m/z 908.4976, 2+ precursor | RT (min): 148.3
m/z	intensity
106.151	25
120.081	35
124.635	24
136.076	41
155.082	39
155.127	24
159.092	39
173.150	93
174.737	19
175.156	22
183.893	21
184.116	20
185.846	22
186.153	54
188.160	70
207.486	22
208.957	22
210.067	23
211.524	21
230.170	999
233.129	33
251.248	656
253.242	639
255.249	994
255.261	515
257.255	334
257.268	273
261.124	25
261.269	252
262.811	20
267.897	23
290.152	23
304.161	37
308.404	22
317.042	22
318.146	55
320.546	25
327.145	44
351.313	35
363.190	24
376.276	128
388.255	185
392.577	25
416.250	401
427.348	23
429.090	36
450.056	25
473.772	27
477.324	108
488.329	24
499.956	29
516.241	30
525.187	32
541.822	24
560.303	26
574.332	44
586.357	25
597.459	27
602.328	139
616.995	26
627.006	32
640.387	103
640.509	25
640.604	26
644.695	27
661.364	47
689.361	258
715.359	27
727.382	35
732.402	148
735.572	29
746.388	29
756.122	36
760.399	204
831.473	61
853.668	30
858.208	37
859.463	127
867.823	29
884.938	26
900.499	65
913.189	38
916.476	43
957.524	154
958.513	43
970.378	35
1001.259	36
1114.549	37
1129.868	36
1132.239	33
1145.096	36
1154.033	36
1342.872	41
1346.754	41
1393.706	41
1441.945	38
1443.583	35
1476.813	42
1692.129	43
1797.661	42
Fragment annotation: y(1) at 376.276, y(2) at 477.324, y(3) at 640.387, y(5) at 900.499, y(6) at 957.524, b(1) at 416.250, b(2) at 602.328, b(3) at 689.361, b(4) at 760.399, b(5) at 859.463, a(1) at 388.255, a(2) at 574.332, a(3) at 661.364, a(4) at 732.402, a(5) at 831.473, internal GPY at 318.146, immonium Y at 136.076, immonium W at 159.092, intact tag at 230.170
Ranking:
1. [TMT6plex]-WWSAVGPYYTK[TMT6plex], firm
Modifications: a TMT 6/10/11-plex tag on the N-terminus and a TMT 6/10/11-plex tag on K11; Explained intensity: 35%; Cleavages seen: 9 of 10; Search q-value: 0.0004; Protein match: Uncharacterized protein (A0A3Q2DPA9); Residues: 9-19; Measured neutral mass: 1814.981 Da

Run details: Species sampled: Cyprinodon variegatus. Recorded for this sample: run type: fraction series; material: liver; sex: male; TMT mix: 5 ethinyl estradiol 100 ng/L pools and 5 solvent control (DMSO) pools; time: 7 days exposure. Cleaved with trypsin. Mass spectrometer: LTQ Orbitrap Elite.